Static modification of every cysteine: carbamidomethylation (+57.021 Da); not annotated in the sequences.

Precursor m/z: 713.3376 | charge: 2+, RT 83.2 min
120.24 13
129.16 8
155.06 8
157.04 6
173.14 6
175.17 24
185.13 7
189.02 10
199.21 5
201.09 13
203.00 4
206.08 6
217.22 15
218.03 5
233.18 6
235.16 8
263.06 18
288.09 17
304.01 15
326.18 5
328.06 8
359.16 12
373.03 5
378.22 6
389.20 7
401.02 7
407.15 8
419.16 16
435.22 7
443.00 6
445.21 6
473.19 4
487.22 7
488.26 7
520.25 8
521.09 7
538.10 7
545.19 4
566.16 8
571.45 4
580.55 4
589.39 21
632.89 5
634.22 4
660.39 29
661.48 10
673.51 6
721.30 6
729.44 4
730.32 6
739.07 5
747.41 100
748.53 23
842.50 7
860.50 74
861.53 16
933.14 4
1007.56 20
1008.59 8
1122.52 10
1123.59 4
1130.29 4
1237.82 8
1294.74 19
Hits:
  MGDDFLSATEALR, probability 0.99
Modifications: none | Calculated mass: 1424.6606 Da | Error: +0.0 ppm | Bonds covered: 12 of 12 | Organism: Mycolicibacterium smegmatis
Assigned peaks: y1 (175.17), y2 (288.09), y3 (359.16), y4 (488.26), y5 (589.39), y6 (660.39), y7 (747.41), y8 (860.50), y9 (1007.56), y10 (1122.52), y12 (1294.74), b2 (189.02), b3 (304.01), b4 (419.16), b5 (566.16), y1-H2O (157.04), y5-H2O (571.45), y7-H2O (729.44), y7-NH3 (730.32), y8-H2O (842.50), b4-H2O (401.02), a5 (538.10), immonium F (120.24), y6 iso1 (661.48), y7 iso1 (748.53), y8 iso1 (861.53), y9 iso1 (1008.59), y10 iso1 (1123.59)

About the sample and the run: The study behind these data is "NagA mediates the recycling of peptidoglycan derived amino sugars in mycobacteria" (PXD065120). Sample from Mycolicibacterium smegmatis. Experimental condition: material: whole cells; medium: Middlebrook 7H9; time: mid-exponential phase (OD600 0.8); genotype: nagA deletion mutant. Proteolysis was carried out with trypsin. MS used: Orbitrap Fusion. Fragment m/z values are accurate only to about 0.5.